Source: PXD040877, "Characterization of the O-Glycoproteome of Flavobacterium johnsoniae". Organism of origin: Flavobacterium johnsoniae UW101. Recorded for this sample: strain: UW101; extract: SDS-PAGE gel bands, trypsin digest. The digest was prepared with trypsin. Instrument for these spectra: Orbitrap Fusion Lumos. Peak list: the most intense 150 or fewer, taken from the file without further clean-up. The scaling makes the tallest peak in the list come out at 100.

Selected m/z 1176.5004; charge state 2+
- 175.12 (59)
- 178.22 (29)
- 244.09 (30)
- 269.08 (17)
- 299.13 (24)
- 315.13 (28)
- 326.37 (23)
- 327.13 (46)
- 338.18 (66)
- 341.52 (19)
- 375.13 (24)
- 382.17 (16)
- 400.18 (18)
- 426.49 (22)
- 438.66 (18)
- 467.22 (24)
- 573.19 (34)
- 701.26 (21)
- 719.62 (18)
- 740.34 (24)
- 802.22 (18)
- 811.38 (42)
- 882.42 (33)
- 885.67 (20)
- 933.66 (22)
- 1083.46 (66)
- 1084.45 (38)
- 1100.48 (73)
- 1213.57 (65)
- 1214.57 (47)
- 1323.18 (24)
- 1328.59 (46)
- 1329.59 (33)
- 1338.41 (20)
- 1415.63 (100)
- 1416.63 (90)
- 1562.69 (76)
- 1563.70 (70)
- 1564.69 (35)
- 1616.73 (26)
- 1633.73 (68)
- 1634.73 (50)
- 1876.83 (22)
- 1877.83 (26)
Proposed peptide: ESGAMNEAFSDIW[+31.9898]AAC[+57.0215]IEYR
Assignment confidence: fairly confident, 90%
Also possible: none
Modified residues: dioxidation on W13 and carbamidomethylation on C16 | Error: +1.2 ppm | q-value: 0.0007 | Source protein: Peptidase family M4, thermolysin (Fjoh_0886, A5FLJ5) | Protein positions: 420-439 | Order not shown by the fragments: E1-M5, N6-E7, C16-I17
Ion assignments: 1415.63 y11, 1416.63 y11 isotope, 1562.69 y12, 1100.48 y8, 1563.70 y12 isotope, 1633.73 y13, 1083.46 y8-NH3, 338.18 y2, 1213.57 y9, 175.12 y1, 1634.73 y13 isotope, 1214.57 y9 isotope, 327.13 b4-H2O, 1328.59 y10, 811.38 y6, 1084.45 y8-NH3 isotope, 573.19 b6-NH3, 882.42 y7, 1329.59 y10 isotope, 244.09 int NE, 315.13 int NEA, 1877.83 y15 isotope, 467.22 y3, 375.13 int MNE, 740.34 y5, 1876.83 y15, 701.26 b7-H2O